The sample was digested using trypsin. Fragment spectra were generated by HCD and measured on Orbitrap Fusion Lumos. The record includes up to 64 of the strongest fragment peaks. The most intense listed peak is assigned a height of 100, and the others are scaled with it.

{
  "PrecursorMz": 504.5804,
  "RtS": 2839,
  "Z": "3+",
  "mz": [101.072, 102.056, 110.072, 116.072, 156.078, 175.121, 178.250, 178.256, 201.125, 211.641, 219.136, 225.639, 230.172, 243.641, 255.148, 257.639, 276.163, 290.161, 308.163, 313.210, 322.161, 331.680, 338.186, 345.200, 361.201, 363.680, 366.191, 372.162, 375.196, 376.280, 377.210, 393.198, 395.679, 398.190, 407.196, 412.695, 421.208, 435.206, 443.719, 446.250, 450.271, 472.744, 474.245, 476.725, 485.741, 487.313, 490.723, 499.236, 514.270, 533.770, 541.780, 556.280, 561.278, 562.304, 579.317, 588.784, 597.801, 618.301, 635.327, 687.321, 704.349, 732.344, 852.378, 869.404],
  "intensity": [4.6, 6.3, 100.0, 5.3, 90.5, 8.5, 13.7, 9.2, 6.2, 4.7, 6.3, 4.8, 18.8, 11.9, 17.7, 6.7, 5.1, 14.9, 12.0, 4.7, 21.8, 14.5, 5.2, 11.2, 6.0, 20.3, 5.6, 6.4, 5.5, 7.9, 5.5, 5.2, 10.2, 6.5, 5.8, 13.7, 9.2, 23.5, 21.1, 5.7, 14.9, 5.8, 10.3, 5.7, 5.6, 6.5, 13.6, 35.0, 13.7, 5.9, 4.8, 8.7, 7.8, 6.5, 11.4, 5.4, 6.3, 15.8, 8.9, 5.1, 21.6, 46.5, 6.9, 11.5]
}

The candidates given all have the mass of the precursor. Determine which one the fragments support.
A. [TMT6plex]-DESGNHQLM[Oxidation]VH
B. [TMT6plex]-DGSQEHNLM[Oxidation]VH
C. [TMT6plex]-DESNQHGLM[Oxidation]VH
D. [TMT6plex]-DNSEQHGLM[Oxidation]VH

A
Match counts for b and y ions: 10 for A, 4 for B, 6 for C and 4 for D.

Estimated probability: 99%
Labelled peaks: y1 (156.08); y2 (255.15); b1 (345.20); b2 (474.25); b3 (561.28); b4 (618.30); b5 (732.34); b6 (869.40); b6^2 (435.21); b7^2 (499.24); y3-CH4SO (338.19); b6-NH3 (852.38); b7-NH3^2 (490.72); a2 (446.25); a5 (704.35); Q immonium (101.07); E immonium (102.06); H immonium (110.07); tag ion (230.17)